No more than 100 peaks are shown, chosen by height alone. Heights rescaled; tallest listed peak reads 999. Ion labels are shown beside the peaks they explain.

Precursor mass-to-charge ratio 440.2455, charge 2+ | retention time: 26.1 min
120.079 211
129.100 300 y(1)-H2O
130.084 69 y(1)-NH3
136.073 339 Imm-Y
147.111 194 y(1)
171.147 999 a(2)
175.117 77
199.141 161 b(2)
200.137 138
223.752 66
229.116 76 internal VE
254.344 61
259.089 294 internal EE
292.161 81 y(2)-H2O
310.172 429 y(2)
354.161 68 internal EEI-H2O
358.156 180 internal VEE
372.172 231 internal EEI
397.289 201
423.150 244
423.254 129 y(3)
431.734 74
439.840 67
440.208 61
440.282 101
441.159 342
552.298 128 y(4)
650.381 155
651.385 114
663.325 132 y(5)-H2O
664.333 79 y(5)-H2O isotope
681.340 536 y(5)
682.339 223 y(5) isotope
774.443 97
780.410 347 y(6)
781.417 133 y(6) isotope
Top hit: VVEEIYK (very high)
PTMs: none
Calculated mass: 878.4749 Da
Precursor error: +1.7 ppm
Neutral mass: 878.476 Da

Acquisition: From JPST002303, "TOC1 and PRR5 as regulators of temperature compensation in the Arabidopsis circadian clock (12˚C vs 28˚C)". The sample was obtained from Arabidopsis thaliana. Digestion was done with trypsin. Mass spectrometer: Orbitrap Exploris 480. Fragmentation method: HCD.